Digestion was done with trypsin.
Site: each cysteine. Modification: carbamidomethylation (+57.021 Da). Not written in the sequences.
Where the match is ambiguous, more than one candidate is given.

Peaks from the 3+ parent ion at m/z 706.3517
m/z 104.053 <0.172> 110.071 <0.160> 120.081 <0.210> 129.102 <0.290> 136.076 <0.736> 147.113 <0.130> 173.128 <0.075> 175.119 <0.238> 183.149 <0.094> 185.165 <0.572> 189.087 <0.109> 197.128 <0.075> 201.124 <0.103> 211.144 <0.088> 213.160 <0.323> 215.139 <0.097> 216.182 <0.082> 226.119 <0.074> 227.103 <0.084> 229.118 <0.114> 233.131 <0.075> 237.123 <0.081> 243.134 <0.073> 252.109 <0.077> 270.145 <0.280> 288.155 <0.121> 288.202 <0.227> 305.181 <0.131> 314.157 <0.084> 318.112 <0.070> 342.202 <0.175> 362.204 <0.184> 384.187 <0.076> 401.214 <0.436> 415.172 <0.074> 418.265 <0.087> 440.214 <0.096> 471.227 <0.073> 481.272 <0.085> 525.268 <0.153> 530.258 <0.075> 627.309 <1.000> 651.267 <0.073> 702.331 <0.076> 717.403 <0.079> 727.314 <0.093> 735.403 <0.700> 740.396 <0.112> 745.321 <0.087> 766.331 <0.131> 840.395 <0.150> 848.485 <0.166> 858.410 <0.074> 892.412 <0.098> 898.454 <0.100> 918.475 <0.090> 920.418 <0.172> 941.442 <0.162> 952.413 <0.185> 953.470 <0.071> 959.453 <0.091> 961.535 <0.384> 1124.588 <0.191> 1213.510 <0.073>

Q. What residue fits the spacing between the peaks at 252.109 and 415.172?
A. A difference of 163.063 is observed; it matches tyrosine (Y), residue mass 163.063.

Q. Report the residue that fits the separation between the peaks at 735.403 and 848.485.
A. The spacing of 113.082 matches leucine or isoleucine (L/I), whose residue mass is 113.084.

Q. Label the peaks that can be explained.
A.
104.053: immonium M
110.071: immonium H
129.102: y1-H2O
136.076: immonium Y
147.113: y1
252.109: b2
362.204: y4
415.172: b3
471.227: b8-H2O^2
525.268: y5
727.314: b6-H2O
735.403: y7
745.321: b6
840.395: b7-H2O
848.485: y8
858.410: b7
941.442: b8-H2O
959.453: b8

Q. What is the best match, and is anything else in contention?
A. NHYQTTLTYM[+15.9949]IPLYTGGK
How sure: secure, 98%